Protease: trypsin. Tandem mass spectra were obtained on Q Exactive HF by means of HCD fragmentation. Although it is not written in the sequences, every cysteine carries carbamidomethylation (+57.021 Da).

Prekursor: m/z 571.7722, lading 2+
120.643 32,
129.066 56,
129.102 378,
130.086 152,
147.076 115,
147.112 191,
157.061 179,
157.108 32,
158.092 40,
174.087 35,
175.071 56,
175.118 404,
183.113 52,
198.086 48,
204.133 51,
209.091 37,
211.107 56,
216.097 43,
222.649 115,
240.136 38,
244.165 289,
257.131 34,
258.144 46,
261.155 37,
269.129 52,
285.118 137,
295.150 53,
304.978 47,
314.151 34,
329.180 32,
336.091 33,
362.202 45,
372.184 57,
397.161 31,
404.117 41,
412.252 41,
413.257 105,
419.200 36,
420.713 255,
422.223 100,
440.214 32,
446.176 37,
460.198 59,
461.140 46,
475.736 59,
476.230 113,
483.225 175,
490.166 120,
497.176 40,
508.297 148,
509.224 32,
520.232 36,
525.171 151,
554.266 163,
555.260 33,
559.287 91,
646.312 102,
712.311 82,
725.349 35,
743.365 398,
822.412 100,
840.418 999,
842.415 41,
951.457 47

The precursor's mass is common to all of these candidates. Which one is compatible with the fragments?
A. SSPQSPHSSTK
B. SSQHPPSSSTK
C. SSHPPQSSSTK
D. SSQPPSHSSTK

Choice D, SSQPPSHSSTK. Number of matched b and y ions: 6 for A, 6 for B, 3 for C and 9 for D.

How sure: very strong, 99%
Labelled peaks: 129.102 -> y1-H2O; 130.086 -> y1-NH3; 147.076 -> a2; 147.112 -> y1; 157.061 -> b2-H2O; 175.071 -> b2; 198.086 -> int. SQ-H2O; 216.097 -> int. SQ; 285.118 -> b3-H2O; 372.184 -> y7^2; 419.200 -> int. PPSH; 420.713 -> y8^2; 422.223 -> y4; 475.736 -> y9-H2O^2; 476.230 -> y9-NH3^2; 559.287 -> y5; 646.312 -> y6; 725.349 -> y7-H2O; 743.365 -> y7; 822.412 -> y8-H2O; 840.418 -> y8; 951.457 -> y9-NH3